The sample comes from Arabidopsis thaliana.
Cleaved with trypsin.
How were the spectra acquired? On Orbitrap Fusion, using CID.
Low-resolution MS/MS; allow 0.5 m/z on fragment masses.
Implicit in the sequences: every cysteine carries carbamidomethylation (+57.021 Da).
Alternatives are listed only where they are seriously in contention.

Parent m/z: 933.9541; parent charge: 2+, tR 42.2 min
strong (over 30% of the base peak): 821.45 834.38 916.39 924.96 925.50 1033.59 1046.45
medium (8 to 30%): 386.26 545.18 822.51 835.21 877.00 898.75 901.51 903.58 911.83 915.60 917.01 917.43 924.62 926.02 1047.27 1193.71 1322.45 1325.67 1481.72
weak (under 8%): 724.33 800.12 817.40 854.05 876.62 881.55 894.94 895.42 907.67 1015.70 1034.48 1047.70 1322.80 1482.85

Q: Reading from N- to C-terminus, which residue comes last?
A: R (arginine).

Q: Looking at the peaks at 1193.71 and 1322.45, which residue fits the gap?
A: With a residue mass of 129.04, glutamate (E) matches the gap of 128.74.

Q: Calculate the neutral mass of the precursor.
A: 1865.894 Da; that is (m/z − 1.00728) times 2.

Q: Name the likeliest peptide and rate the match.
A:
1. NRDGVYEPDFEKLER (prob. 99%)

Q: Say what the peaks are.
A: b3 = 386.26 | y4 = 545.18 | b7-17 = 817.40 | y6 = 821.45 | y6 iso1 = 822.51 | b7 = 834.38 | b7 iso1 = 835.21 | y14^2+ = 877.00 | precursor-18^2+ = 924.96 | y8 = 1033.59 | y8 iso1 = 1034.48 | b9 = 1046.45 | b9 iso1 = 1047.27 | b10 = 1193.71 | b11 = 1322.45 | y10 = 1325.67 | y12 = 1481.72 | y12 iso1 = 1482.85

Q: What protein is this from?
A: Chlorophyll a-b binding protein, chloroplastic (AN1_LOCUS1714, A0A654EA44), residues 209 to 223 (shared; other genes: 3).